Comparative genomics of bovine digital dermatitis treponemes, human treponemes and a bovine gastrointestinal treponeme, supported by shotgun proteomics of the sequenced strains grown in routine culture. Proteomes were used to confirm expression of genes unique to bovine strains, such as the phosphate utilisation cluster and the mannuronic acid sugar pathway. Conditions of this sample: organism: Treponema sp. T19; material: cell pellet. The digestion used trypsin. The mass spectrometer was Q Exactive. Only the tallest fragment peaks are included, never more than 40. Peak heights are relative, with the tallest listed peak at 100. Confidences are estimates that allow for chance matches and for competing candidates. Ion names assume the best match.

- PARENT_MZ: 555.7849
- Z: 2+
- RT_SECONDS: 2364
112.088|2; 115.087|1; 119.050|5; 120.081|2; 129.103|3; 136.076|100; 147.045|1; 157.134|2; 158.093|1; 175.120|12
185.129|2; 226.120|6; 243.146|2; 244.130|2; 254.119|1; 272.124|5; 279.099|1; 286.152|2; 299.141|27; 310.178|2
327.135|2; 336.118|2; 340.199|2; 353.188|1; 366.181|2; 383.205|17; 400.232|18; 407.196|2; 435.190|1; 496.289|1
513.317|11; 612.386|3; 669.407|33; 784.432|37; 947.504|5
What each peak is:
- immonium R-NH3, 112.088
- immonium Y, 136.076
- y1-NH3, 158.093
- y1, 175.120
- PQ internal, 226.120
- DGV internal, 272.124
- YD internal, 279.099
- y2-NH3, 286.152
- a2, 299.141
- b2, 327.135
- YDG internal, 336.118
- y3-NH3, 383.205
- y3, 400.232
- YDGV internal, 435.190
- y4-NH3, 496.289
- y4, 513.317
- y5, 612.386
- y6, 669.407
- y7, 784.432
- y8, 947.504
Rank 1: YYDGVIPQR
Certainty: 99%
Molecular formula: C51H75N13O15; Calculated monoisotopic mass: 1109.5506 Da; Error: +4.2 ppm; Backbone bonds with an ion: 7 of 8; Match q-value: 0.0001; Protein match: Methionine--tRNA ligase (metG, A0AA87NRE7); Neutral mass: 1109.555 Da; Order not fixed by the main ion series: P7-Q8